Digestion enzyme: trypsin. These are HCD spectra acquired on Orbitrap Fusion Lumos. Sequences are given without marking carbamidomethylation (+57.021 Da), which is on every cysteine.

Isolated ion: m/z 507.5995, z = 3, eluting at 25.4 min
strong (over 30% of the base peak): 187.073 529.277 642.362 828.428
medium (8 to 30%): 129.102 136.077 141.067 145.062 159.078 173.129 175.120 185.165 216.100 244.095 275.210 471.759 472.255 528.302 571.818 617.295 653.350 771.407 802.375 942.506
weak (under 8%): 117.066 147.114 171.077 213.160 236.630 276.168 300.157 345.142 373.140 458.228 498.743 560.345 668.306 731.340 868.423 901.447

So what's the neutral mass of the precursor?
In daltons, 1519.777, from (m/z − 1.00728) × 3.

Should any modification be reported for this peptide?
Negative.

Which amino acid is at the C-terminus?
K, lysine.

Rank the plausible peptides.
SGAYSIGSTHGIDKK, confident, 99%

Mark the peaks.
a2 = 117.066, y1-18 = 129.102, Imm-Y = 136.077, b2 = 145.062, y1 = 147.114, b3 = 216.100, y2 = 275.210, y9^2 = 471.759, y10^2 = 528.302, y5 = 560.345, y11^2 = 571.818, y12^2 = 653.350, y9 = 942.506

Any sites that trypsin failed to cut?
n = 1; after K14.

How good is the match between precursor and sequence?
The theoretical value, m/z 507.5950, yields a relative error of +8.9 ppm.

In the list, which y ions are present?
y1, y2, y5, y9, y10, y11 and y12.

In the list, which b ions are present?
b2 and b3.